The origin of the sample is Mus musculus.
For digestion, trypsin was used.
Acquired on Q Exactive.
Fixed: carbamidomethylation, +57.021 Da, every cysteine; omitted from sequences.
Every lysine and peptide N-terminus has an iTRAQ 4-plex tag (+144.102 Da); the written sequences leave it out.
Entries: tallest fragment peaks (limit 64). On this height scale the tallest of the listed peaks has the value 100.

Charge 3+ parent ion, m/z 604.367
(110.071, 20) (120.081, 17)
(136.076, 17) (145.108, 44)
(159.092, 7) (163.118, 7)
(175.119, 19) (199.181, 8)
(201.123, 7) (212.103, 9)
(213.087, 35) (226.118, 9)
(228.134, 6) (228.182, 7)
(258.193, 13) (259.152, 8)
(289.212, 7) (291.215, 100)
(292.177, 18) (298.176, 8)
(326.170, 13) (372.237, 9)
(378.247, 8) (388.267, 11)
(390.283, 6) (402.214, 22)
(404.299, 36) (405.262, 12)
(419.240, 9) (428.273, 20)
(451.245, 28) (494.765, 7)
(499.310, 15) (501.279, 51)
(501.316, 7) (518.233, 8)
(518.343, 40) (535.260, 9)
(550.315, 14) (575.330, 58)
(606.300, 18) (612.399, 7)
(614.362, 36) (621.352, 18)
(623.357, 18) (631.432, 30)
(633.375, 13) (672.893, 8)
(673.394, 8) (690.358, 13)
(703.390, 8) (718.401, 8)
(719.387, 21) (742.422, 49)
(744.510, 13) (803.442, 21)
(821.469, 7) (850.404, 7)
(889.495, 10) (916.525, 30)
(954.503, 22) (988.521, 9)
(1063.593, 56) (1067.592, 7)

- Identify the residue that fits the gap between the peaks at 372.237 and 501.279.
  A difference of 129.042 is observed; it matches glutamate (E), residue mass 129.043.

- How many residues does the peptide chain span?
  Its length is 13 residues.

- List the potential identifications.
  {"NLELQPDIIINIK": "99%"}

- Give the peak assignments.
  145.108 → tag ion
259.152 → b1
291.215 → y1
326.170 → internal-PDI
372.237 → b2
404.299 → y2
501.279 → b3
501.316 → y3-NH3
518.343 → y3
614.362 → b4
631.432 → y4
742.422 → b5
744.510 → y5
821.469 → b6-H2O
954.503 → b7
1067.592 → b8

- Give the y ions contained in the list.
  y1, y2, y3, y4 and y5.

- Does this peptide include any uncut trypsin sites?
  None were missed.

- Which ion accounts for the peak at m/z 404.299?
  What appears at m/z 404.299 is y2, namely the last 2 residues (IK), charge 1+.